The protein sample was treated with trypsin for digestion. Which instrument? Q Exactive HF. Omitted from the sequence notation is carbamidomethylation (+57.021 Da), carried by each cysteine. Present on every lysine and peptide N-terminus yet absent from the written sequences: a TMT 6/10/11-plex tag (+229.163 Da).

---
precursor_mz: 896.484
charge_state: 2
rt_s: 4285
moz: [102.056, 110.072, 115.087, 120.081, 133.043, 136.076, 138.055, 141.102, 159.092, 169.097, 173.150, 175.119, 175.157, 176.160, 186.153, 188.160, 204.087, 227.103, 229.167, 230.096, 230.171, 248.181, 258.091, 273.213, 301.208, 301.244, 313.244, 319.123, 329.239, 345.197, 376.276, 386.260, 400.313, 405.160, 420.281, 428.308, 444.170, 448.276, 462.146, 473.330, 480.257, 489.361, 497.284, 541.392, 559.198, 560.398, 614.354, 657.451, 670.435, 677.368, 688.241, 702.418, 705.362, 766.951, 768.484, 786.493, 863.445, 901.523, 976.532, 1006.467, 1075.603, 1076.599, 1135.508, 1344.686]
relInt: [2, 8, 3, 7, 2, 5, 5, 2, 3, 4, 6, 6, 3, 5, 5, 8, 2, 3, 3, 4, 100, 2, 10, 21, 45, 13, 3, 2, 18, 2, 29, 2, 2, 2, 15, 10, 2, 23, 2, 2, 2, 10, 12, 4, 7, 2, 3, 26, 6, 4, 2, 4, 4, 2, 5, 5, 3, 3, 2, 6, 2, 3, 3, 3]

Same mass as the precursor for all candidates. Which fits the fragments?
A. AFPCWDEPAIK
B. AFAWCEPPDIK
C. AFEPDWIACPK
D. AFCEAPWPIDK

A
Matching the b and y ions to the spectrum gives 12 for A, 5 for B, 5 for C and 4 for D.

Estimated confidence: 0.99
Annotated peaks:
- immonium E, 102.06
- immonium F, 120.08
- immonium C(cam), 133.04
- internal-PA-CO, 141.10
- immonium W, 159.09
- internal-PA, 169.10
- internal-EP, 227.10
- internal-PC-CO, 230.10
- whole tag, 230.17
- internal-PC, 258.09
- a(1), 273.21
- b(1), 301.21
- y(1), 376.28
- internal-FPC, 405.16
- a(2), 420.28
- internal-PCW, 444.17
- b(2), 448.28
- internal-CWD, 462.15
- y(2), 489.36
- internal-PCWD, 559.20
- y(3), 560.40
- y(4), 657.45
- a(4), 677.37
- internal-PCWDE, 688.24
- b(4), 705.36
- y(5)-H2O, 768.48
- y(5), 786.49
- y(6), 901.52
- b(6), 1006.47
- b(7), 1135.51
- y(9), 1344.69